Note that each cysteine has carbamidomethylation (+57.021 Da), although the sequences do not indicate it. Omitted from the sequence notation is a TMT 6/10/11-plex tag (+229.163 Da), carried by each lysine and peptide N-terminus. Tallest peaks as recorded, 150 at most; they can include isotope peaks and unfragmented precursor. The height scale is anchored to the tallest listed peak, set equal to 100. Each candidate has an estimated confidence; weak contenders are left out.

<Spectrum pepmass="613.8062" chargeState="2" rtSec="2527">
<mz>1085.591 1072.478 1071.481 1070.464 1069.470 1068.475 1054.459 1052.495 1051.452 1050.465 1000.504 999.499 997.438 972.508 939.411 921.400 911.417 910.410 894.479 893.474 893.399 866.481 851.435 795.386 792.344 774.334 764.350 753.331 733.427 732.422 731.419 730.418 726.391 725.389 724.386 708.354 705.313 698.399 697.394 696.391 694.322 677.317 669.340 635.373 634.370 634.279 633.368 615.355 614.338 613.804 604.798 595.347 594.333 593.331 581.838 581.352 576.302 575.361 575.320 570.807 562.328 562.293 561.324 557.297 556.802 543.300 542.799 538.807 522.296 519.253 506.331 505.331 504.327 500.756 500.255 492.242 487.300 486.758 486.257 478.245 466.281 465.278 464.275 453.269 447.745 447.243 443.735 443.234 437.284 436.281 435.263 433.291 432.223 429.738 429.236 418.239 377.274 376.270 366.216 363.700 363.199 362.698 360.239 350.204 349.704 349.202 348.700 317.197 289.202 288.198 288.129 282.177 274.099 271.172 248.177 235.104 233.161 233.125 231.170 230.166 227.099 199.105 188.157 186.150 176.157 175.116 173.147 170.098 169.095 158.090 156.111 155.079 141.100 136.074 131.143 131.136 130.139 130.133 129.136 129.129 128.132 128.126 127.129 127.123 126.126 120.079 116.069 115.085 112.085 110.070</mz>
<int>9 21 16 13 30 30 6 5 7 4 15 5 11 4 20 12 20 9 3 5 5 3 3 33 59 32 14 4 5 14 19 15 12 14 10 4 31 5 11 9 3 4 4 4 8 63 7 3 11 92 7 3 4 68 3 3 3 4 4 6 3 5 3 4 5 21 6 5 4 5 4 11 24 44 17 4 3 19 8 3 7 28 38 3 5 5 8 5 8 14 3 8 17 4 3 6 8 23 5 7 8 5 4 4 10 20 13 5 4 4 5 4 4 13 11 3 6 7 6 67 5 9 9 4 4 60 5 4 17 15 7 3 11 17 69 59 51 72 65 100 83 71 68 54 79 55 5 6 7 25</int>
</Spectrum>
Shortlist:
1) SDSN[+0.9840]ASFLR, 0.99
PTMs: deamidation on N4
Share of listed intensity explained: 61%
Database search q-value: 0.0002
Taxon: Mus musculus
Residues whose order the peaks leave open: none
Peaks accounted for: 129.129 (reporter); 613.804 (precursor^2); 128.132 (reporter); 126.126 (reporter); 130.133 (reporter); 128.126 (reporter); 131.143 (reporter); 593.331 (y5); 127.129 (reporter); 230.166 (tag ion); 129.136 (reporter); 634.279 (b4); 175.116 (y1); 792.344 (b6); 131.136 (reporter); 120.079 (imm F); 127.123 (reporter); 130.139 (reporter); 795.386 (y7); 774.334 (b6-18); 705.313 (b5); 939.411 (b7); 911.417 (a7); 432.223 (b2); 158.090 (y1-17); 764.350 (a6); 271.172 (y2-17); 921.400 (b7-18); 910.410 (y8); 112.085 (imm R-17); 604.798 (precursor-18^2); 231.170 (tag ion+i); 418.239 (y3-17); 317.197 (b1); 519.253 (b3); 1052.495 (b8); 522.296 (y4); 288.198 (y2); 594.333 (y5+i); 708.354 (y6); 575.320 (y5-18); 274.099 (int SN[+0.9840]A); 677.317 (a5); 576.302 (y5-17); 435.263 (y3)

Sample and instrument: The analysed material came from Mus musculus. The sample: run type: fraction series; material: striatum; mixed conditions: vehicle + L-dopa and sitagliptin + L-dopa; fraction: fraction 01. Digested with trypsin. Measured on Orbitrap Exploris 240 (HCD).